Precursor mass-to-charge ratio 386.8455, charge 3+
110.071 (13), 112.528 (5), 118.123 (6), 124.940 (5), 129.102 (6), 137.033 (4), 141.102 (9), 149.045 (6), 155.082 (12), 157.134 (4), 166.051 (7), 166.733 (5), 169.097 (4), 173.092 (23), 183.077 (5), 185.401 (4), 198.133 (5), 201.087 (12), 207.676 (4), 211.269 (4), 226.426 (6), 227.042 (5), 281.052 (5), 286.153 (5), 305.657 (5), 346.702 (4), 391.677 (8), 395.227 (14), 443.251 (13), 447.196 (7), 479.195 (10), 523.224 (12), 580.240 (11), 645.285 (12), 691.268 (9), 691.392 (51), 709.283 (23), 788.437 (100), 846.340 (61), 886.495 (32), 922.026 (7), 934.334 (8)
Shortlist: {"IAQHEEREM(+15.99)": "very high, 99%"}
Explained intensity: 29%
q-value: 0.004
From protein: Serine/threonine-protein kinase 38 (STK38, Q15208)
Residues: 35-43
Ions assigned:
ion	m/z
y1	166.05
y4	580.24
y5	709.28
y6	846.34
y8++	523.22
y5-CH4SO	645.29
y5-H2O	691.27
y7-NH3++	479.20
a2	157.13
immonium H	110.07

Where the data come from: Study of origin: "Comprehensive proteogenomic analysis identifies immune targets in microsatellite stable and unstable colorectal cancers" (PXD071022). The sample material stems from Homo sapiens. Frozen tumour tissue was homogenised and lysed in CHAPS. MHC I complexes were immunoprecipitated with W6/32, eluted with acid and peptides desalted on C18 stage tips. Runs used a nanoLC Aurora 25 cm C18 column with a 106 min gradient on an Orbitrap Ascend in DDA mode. Recorded for this sample: material: primary tumor tissue (rectum); clinical group: rectum adenocarcinoma; extract: HLA class I peptides (W6/32 immunoprecipitation). The spectra come from peptides that were not subjected to protease digestion. Instrument used: Orbitrap Ascend.